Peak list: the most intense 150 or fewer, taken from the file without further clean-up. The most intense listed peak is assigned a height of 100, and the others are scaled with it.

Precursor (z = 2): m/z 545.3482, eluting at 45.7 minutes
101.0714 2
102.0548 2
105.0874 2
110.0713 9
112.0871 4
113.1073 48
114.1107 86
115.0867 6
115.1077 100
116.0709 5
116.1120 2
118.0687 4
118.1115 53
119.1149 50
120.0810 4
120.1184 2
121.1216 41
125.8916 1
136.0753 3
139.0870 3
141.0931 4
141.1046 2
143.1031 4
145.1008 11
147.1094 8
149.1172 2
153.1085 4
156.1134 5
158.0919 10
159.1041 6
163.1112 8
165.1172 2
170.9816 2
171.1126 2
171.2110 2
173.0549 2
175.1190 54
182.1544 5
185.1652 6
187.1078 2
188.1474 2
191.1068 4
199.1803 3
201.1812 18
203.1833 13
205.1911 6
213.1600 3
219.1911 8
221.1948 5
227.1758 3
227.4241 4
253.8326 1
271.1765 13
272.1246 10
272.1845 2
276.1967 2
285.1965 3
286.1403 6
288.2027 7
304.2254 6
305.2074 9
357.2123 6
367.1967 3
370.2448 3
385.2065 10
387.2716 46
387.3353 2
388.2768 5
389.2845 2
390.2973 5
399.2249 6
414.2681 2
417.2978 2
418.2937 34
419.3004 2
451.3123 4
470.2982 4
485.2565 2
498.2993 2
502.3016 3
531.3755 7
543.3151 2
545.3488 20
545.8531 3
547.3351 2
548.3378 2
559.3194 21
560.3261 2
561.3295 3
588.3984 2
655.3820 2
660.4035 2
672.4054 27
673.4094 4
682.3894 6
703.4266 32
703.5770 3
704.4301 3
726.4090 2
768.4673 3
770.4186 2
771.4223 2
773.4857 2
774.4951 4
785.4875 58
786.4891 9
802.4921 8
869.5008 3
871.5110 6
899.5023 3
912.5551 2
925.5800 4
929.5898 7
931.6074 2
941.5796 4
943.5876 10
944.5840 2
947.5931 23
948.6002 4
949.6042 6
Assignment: [iTRAQ8plex]-LIGDVIR (65%); alternatively [iTRAQ8plex]-LLGDVLR (35%)
Labelled peaks, taking the likeliest candidate: 112.09 imm(R-NH3), 113.11 reporter ion, 114.11 reporter ion, 115.11 reporter ion, 116.11 reporter ion, 118.11 reporter ion, 119.11 reporter ion, 120.12 reporter ion, 121.12 reporter ion, 158.09 y1-NH3, 171.11 IG internal, 173.05 GD internal, 175.12 y1, 185.17 VI-CO internal, 213.16 VI internal, 271.18 y2-NH3, 272.12 GDV internal, 286.14 IGD internal, 288.20 y2, 370.24 y3-NH3, 385.21 IGDV internal, 387.27 y3, 388.28 y3 isotope, 390.30 a1, 418.29 b1, 419.30 b1 isotope, 502.30 y4, 531.38 b2, 545.35 parent^2, 545.85 parent^2 isotope, 559.32 y5, 560.33 y5 isotope, 588.40 b3, 655.38 y6-NH3, 672.41 y6, 673.41 y6 isotope, 703.43 b4, 704.43 b4 isotope, 802.49 b5

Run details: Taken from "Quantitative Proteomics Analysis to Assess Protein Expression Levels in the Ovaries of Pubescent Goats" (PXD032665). Organism(s): Capra hircus. Conditions of this sample: strain: Anhui white goat; material: ovary; itraq mix: prepubertal and pubertal ovaries. Proteolysis was carried out with trypsin. These spectra were measured on Q Exactive HF.